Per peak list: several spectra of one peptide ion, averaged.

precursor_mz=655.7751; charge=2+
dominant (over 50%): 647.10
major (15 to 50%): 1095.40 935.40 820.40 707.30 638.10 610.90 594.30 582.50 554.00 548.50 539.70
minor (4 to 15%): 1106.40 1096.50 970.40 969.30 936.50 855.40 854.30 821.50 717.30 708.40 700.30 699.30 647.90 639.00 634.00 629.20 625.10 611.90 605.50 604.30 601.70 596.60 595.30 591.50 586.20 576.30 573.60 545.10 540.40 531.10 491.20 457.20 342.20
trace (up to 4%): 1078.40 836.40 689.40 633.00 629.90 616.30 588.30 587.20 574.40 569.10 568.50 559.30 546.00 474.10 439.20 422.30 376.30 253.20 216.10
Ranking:
  TNC[Carbamidomethyl]DLLHDHGE | almost certain, 99%
Modified residues: carbamidomethylation on C3; Formula: C52H79N17O21S; Explained intensity: 67%; Source protein: Albumin (ALB, P19121); Location: 418-428; Species: Gallus gallus
Ion assignments: prec-18^2+ = 647.10; y5 = 594.30; b9^2+ = 554.00; y9^2+ = 548.50; b10^2+ = 582.50; y6 = 707.30; y7 = 820.40; y9 = 1095.40; y8 = 935.40; y10^2+ = 605.50; b7 = 854.30; y4 = 457.20; b8 = 969.30; y3 = 342.20; y5 13C = 595.30; y9 13C = 1096.50; b4 = 491.20; y7 13C = 821.50; b6 = 717.30; y6 13C = 708.40; y8 13C = 936.50; b5 = 604.30; b7 13C = 855.40; b6-17 = 700.30; b9 = 1106.40; b6-18 = 699.30; b5-18 = 586.20; b8 13C = 970.40; b2 = 216.10; b7-18 = 836.40; y4-18 = 439.20; b4-17 = 474.10

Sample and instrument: Species sampled: Gallus gallus. MS2 fragmentation method: CID. Expect fragment mass errors of up to 0.5 m/z.